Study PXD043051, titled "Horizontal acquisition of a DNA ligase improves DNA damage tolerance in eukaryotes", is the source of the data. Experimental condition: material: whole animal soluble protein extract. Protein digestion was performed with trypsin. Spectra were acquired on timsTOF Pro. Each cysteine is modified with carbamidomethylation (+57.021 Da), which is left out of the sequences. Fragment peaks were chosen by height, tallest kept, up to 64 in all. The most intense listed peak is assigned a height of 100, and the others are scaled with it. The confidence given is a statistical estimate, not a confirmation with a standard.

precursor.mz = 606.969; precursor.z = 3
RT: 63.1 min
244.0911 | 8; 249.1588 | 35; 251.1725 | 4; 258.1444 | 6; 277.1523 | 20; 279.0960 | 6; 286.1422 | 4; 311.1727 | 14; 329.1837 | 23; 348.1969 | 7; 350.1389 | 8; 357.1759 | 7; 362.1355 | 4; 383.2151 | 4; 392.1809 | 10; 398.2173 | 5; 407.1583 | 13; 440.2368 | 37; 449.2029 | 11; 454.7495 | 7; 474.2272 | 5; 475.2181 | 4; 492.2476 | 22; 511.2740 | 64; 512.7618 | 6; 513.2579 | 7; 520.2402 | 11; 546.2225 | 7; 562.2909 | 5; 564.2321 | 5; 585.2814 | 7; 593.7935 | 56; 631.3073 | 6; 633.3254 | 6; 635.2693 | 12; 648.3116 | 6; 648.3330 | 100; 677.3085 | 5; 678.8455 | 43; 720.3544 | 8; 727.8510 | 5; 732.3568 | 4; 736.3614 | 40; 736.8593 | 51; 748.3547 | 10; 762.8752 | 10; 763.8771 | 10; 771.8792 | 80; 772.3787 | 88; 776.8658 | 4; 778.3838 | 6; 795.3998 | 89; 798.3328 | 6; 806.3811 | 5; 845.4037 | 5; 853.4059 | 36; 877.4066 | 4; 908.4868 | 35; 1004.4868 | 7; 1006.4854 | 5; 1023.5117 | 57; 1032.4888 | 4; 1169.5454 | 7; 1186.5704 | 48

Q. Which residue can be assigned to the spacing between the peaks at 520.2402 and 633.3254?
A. Observed 113.0852, residue mass 113.0841, matched to leucine or isoleucine (L/I).

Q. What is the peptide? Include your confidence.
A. IYADGIYDLFHAGHAR
Confidence: 99%
Alternatives: -

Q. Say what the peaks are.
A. 648.3330 is y6 | 795.3998 is y7 | 772.3787 is y14++ iso1 | 771.8792 is y14++ | 511.2740 is y5 | 1023.5117 is y9 | 593.7935 is y10++ | 736.8593 is y13++ iso1 | 1186.5704 is y10 | 678.8455 is y12++ | 736.3614 is y13++ | 440.2368 is y4 | 853.4059 is y15++ | 249.1588 is a2 | 908.4868 is y8 | 492.2476 is a5 | 277.1523 is b2 | 407.1583 is internal YADG | 449.2029 is internal DGIY | 520.2402 is b5 | 762.8752 is y14-H2O++ | 392.1809 is internal IYD | 244.0911 is internal ADG | 454.7495 is y8++ | 585.2814 is y10-NH3++ | 1169.5454 is y10-NH3 | 357.1759 is internal ADGI | 348.1969 is b3 | 778.3838 is b7-H2O | 631.3073 is y6-NH3 | 279.0960 is internal YD | 633.3254 is b6 | 727.8510 is y13-NH3++ | 398.2173 is internal LFH | 1006.4854 is b9-H2O | 383.2151 is y3 | 286.1422 is internal DGI